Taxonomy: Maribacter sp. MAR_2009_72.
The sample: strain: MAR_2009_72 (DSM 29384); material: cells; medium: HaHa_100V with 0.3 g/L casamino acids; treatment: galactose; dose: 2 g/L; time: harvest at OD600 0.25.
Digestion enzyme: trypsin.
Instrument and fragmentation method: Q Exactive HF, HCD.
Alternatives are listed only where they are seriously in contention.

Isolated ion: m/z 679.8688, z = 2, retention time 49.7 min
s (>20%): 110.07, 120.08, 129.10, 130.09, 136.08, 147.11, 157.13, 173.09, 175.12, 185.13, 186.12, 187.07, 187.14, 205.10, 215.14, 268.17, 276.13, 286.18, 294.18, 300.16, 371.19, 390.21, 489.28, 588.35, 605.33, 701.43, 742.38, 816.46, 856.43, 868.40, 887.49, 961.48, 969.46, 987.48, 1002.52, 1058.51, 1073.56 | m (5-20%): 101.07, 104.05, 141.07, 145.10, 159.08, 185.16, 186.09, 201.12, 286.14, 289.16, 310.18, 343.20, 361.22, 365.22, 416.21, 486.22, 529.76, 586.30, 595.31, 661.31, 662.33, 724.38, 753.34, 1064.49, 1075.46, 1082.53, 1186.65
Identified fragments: 175.12 -> y1 +R, 390.21 -> y4 +SAG, 489.28 -> y5 +V, 588.35 -> y6 +V, 701.43 -> y7 +I, 816.46 -> y8 +D, 887.49 -> y9 +A, 1002.52 -> y10 +D, 1073.56 -> y11 +A, 1186.65 -> y12 +I, 173.09 -> b2 +AT, 286.18 -> b3 +I, 268.17 -> b3-H2O, 145.10 -> a2, 300.16 -> int(IAD), 371.19 -> int(IADA)
Best hit: ATIADADIVVSAGR
Est. probability: 99%
PTMs: none | Mass error: +2.1 ppm | Explained intensity: 36% | Bonds covered: 10 of 13 | Order taken from the database: A1-T2, S11-G13